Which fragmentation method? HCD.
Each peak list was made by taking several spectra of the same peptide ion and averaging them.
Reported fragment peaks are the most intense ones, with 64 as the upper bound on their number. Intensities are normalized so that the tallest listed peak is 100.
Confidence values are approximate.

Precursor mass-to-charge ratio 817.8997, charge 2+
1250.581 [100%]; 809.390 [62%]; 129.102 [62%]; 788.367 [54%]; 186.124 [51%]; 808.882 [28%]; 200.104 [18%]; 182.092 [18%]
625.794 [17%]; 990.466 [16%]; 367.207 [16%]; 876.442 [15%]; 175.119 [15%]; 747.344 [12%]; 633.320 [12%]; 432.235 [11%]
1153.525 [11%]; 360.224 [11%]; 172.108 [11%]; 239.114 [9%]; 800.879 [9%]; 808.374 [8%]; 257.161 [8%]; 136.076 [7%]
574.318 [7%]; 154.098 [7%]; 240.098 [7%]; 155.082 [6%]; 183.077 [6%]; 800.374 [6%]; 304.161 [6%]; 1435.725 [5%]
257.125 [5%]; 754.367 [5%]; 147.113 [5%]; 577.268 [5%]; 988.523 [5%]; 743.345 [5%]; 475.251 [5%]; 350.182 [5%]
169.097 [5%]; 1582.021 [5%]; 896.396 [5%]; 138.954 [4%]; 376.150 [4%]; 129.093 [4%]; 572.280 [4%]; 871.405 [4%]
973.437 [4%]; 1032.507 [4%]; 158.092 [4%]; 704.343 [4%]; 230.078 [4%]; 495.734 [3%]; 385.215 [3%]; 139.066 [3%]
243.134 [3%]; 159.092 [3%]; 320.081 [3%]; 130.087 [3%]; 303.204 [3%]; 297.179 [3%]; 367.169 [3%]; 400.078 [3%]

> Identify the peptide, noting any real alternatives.
QAGKPYDKDAEWAR (0.99)

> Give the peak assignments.
mz,ion
1250.581,y(10)
809.390,p-NH3^2
186.124,internal GK
200.104,b(2)
182.092,b(2)-H2O
625.794,y(10)^2
990.466,y(8)
367.207,b(4)-H2O
175.119,y(1)
747.344,y(6)
432.235,y(3)
1153.525,y(9)
172.108,a(2)
239.114,b(3)-H2O
257.161,internal AGK
136.076,imm Y
240.098,b(3)-NH3
183.077,b(2)-NH3
257.125,b(3)
577.268,y(9)^2
376.150,internal PYD
973.437,y(8)-NH3
158.092,y(1)-NH3
495.734,y(8)^2
385.215,b(4)
159.092,imm W

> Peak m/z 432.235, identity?
At m/z 432.235 the ion is y(3), which denotes the last 3 residues (WAR), charge 1+.

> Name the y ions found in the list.
y1, y3, y6, y8, y9 and y10.

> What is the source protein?
Anhydro-N-acetylmuramic acid kinase (anmK, P77570), residues 202 to 215.

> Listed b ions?
b2, b3 and b4.